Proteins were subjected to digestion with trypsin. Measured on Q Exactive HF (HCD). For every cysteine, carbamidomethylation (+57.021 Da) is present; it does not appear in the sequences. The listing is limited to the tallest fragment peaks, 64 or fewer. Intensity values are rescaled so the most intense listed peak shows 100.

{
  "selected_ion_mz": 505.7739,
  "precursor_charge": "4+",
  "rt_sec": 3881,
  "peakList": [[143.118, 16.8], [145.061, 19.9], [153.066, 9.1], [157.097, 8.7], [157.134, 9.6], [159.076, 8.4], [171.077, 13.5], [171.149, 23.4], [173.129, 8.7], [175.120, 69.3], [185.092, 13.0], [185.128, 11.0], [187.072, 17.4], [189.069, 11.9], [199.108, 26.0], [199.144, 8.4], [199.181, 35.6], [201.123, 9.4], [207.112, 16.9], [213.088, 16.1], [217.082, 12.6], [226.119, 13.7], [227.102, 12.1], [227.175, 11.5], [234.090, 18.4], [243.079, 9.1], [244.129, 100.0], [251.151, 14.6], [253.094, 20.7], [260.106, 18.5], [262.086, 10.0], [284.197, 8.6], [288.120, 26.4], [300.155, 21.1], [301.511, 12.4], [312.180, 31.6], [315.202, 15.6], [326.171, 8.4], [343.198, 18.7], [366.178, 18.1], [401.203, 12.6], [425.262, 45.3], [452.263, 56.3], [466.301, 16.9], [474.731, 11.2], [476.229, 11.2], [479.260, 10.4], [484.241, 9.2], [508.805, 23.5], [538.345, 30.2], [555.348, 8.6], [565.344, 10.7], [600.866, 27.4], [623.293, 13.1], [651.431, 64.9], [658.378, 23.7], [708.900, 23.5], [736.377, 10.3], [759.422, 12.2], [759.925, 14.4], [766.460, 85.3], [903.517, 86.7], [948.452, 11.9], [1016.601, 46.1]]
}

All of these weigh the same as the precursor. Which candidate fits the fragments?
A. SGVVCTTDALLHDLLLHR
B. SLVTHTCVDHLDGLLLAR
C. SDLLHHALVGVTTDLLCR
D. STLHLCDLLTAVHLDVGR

Result: A, SGVVCTTDALLHDLLLHR. Ion types: b and y; matched: 18 for A, 2 for B, 1 for C and 1 for D.

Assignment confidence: secure
Fragment annotation: y1 175.120, y2 312.180, y3 425.262, y4 538.345, y5 651.431, y6 766.460, y7 903.517, y7(2+) 452.263, y8 1016.601, y8(2+) 508.805, y9(2+) 565.344, y10(2+) 600.866, y11(2+) 658.378, y12(2+) 708.900, y13(2+) 759.422, b2 145.061, b3 244.129, b4 343.198, b3-18 226.119, a4 315.202, int. GV 157.097, int. AL-28 157.134, int. DA-28 159.076, int. VV-28 171.149, int. AL 185.128, int. DA 187.072, int. VV 199.144, int. LL-28 199.181, int. TD 217.082, int. LL 227.175, int. CT-28 234.090, int. LH 251.151, int. HD 253.094, int. VC 260.106, int. CT 262.086, int. TDA 288.120, int. DAL 300.155, int. LHD 366.178, int. TDAL 401.203, int. LLHD 479.260, y13(2+) iso1 759.925